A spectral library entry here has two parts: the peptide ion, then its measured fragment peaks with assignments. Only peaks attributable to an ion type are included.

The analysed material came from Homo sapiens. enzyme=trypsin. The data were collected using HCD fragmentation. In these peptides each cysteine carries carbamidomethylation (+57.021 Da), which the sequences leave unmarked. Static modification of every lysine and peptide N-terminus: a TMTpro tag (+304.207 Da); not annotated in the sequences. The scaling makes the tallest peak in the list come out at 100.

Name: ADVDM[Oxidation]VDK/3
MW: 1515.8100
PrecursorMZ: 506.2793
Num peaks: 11
305.216 34 whole tag
348.258 8 a1
376.253 25 b1
451.321 88 y1
491.279 82 b2
562.354 11 a3
566.348 85 y2
590.347 34 b3
665.416 20 y3
705.373 100 b4
788.410 9 b5-CH4SO
Chance of being right: 99%

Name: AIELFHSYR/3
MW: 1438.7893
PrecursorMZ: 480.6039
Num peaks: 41
110.071 85 immonium H
112.087 4 immonium R-NH3
120.081 80 immonium F
136.075 4 immonium Y
158.092 6 y1-NH3
175.119 25 y1
215.139 3 internal IE-CO
223.107 10 internal SY-CO
225.098 11 internal HS
243.133 3 internal IE
251.102 3 internal SY
257.139 4 internal FH-CO
272.634 9 y4-H2O²⁺
281.640 33 y4²⁺
285.134 14 internal FH
305.215 9 whole tag
321.156 3 y2-NH3
338.181 9 y2
348.257 9 a1
355.174 6 y5²⁺
372.166 4 internal FHS
376.252 58 b1
408.186 3 y3-NH3
425.213 54 y3
461.341 7 a2
489.336 50 b2
544.260 5 y4-H2O
545.245 9 y4-NH3
562.271 64 y4
590.383 12 a3
618.378 100 b3
692.313 4 y5-NH3
703.466 7 a4
709.339 44 y5
731.462 31 b4
822.423 19 y6
850.535 3 a5
878.530 6 b5
933.455 4 y7-H2O
951.465 18 y7
1064.549 12 y8
Chance of being right: 99%

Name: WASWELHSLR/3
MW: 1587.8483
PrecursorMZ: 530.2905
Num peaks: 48
110.071 47 immonium H
158.092 5 y1-NH3
159.091 100 immonium W
173.128 5 internal SL-CO
175.119 26 y1
201.123 3 internal SL
223.155 3 internal LH-CO
225.098 9 internal HS
246.123 5 internal SW-CO
247.645 5 y4-H2O²⁺
251.150 8 internal LH
256.650 22 y4²⁺
274.118 4 internal SW
288.203 7 y2
305.215 6 whole tag
313.192 4 y5²⁺
316.128 2 internal WE
320.171 2 internal LHS-H2O
338.182 5 internal LHS
358.208 3 y3-NH3
362.182 2 internal ELH-H2O
368.708 2 y6-H2O²⁺
375.235 34 y3
380.192 4 internal ELH
462.240 4 y7-NH3²⁺
463.299 12 a1
491.294 33 b1
494.283 3 y4-H2O
495.266 8 y4-NH3
512.293 49 y4
534.339 3 a2
562.332 38 b2
608.350 3 y5-NH3
621.368 8 a3
625.376 44 y5
631.352 19 b3-H2O
649.363 52 b3
736.408 9 y6-H2O
754.419 37 y6
807.444 10 a4
817.430 6 b4-H2O
835.435 16 b4
936.489 3 a5
940.497 13 y7
964.484 16 b5
1027.529 13 y8
1077.567 3 b6
1098.566 14 y9
Chance of being right: 99%

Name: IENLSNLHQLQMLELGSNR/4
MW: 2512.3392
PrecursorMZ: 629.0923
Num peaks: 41
110.071 42 immonium H
112.087 4 immonium R-NH3
158.092 6 y1-NH3
175.119 20 y1
202.082 5 internal SN
215.139 10 internal LE-CO
225.123 5 internal LE-H2O
243.134 9 internal LE
266.125 10 internal HQ
272.135 8 y2-NH3
289.162 4 y2
376.194 11 y3
379.208 6 internal LHQ
390.305 4 a1
415.204 5 y4-H2O
416.187 8 y4-NH3
418.300 19 b1
433.215 100 y4
507.267 6 internal HQLQ
529.268 4 y5-NH3
546.298 70 y5
547.343 16 b2
604.837 4 b8-NH3²⁺
613.347 33 b8²⁺
657.330 14 y6-H2O
661.384 50 b3
668.864 10 b9-NH3²⁺
675.340 76 y6
677.376 76 b9²⁺
725.409 8 b10-NH3²⁺
733.917 47 b10²⁺
774.469 11 b4
788.424 23 y7
797.946 60 b11²⁺
854.955 4 b12-NH3²⁺
861.499 6 b5
863.466 13 b12²⁺
919.465 11 y8
975.542 19 b6
1088.626 31 b7
1225.685 6 b8
Chance of being right: 99%

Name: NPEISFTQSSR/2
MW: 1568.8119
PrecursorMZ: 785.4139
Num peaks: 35
112.087 5 immonium R-NH3
120.081 12 immonium F
158.092 10 y1-NH3
175.119 27 y1
212.102 4 internal TQ-H2O
227.102 15 internal PE
230.113 6 internal TQ
262.150 5 y2
305.216 14 whole tag
332.156 4 y3-NH3
340.186 10 internal PEI
349.182 7 y3
391.264 25 a1
419.259 77 b1
427.218 6 internal PEIS
477.239 7 y4
561.259 5 y5-NH3
578.289 8 y5
617.357 5 a3
645.353 32 b3
725.355 10 y6
730.437 4 a4
758.438 17 b4
776.405 8 parent-H2O²⁺
776.900 11 parent-NH3²⁺
812.388 18 y7
827.458 10 b5-H2O
845.469 12 b5
925.471 36 y8
992.528 5 b6
1054.521 6 y9
1093.583 4 b7
1133.555 9 y10-H2O
1134.547 10 y10-NH3
1151.566 100 y10
Chance of being right: 99%

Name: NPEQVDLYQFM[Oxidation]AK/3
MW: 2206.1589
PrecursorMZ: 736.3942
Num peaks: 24
120.081 26 immonium F
136.075 78 immonium Y
199.107 9 internal PE-CO
227.102 13 internal PE
292.129 15 internal YQ
305.215 26 whole tag
343.161 10 internal QVD
355.161 14 internal PEQ
419.258 100 b1
451.321 80 y1
522.358 61 y2
569.259 18 internal PEQVD
605.394 26 y3-CH4SO
617.361 7 a3
645.352 60 b3
669.392 21 y3
752.463 29 y4-CH4SO
773.410 49 b4
816.460 21 y4
872.481 15 b5
880.520 8 y5-CH4SO
987.506 80 b6
1100.591 25 b7
1263.660 7 b8
Chance of being right: 99%